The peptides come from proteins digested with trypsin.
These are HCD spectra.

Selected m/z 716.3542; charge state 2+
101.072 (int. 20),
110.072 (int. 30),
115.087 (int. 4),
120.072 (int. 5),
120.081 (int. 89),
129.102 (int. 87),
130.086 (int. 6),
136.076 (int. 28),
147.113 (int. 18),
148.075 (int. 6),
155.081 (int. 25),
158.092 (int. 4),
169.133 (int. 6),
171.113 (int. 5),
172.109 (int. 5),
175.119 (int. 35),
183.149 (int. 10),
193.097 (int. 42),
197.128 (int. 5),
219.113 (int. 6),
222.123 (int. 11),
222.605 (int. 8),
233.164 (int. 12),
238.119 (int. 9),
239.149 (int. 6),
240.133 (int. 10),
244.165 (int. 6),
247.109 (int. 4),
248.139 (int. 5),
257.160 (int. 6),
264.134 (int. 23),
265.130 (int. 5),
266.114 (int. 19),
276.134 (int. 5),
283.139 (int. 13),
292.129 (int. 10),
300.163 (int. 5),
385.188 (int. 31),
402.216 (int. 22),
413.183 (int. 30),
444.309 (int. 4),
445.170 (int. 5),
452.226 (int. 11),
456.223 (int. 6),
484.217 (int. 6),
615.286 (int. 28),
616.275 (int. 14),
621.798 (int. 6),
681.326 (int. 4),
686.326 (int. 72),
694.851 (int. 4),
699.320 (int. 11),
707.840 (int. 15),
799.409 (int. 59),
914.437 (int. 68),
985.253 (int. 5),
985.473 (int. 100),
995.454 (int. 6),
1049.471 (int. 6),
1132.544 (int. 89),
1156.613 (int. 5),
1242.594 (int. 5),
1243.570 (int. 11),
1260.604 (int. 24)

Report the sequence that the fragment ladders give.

Neutral mass 1430.694 Da (precursor m/z 716.3542, 2+).

y ladder from the C-terminus, baseline water + proton = 19.018:
y1 175.119: +156.101 = R
y3 452.226: +277.107 = a gap that fits N + Y (order open)
y4 615.286: +163.060 = Y
y5 686.326: +71.040 = A
y6 799.409: +113.083 = L/I
y7 914.437: +115.028 = D
y8 985.473: +71.036 = A
y9 1132.544: +147.071 = F
y10 1260.604: +128.060 = Q
Final y -> MH+: 171.10 = K with the terminal +43.01

With a proton (1.007) as the starting point, the b ladder from the N-terminus reads:
b1 172.109: +171.102 = K with the terminal +43.01
b2 300.163: +128.054 = Q

Together the steps give (carb)-KQFADLAY(277.107 Da)R, with each open stretch written as its mass. I and L are not distinguished.

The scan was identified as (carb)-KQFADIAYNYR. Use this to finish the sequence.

The gap of 277.107 is NY, calculated 277.106.
Total: 1430.694 Da calculated, 1430.694 Da from the precursor.

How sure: secure, 99%
Peak assignments:
* 175.119 = y1+
* 452.226 = y3+
* 615.286 = y4+
* 686.326 = y5+
* 799.409 = y6+
* 914.437 = y7+
* 985.473 = y8+
* 1132.544 = y9+
* 1260.604 = y10+
* 172.109 = b1+
* 300.163 = b2+
* 158.092 = y1-NH3+
* 1242.594 = y10-H2O+
* 1243.570 = y10-NH3+
* 621.798 = y10-H2O++
* 283.139 = b2-NH3+
* 616.275 = b5-NH3+
* 707.840 = p-NH3++
* 219.113 = int(FA)
* 248.139 = int(QF-CO)
* 276.134 = int(QF)
* 101.072 = immonium Q
* 120.081 = immonium F
* 136.076 = immonium Y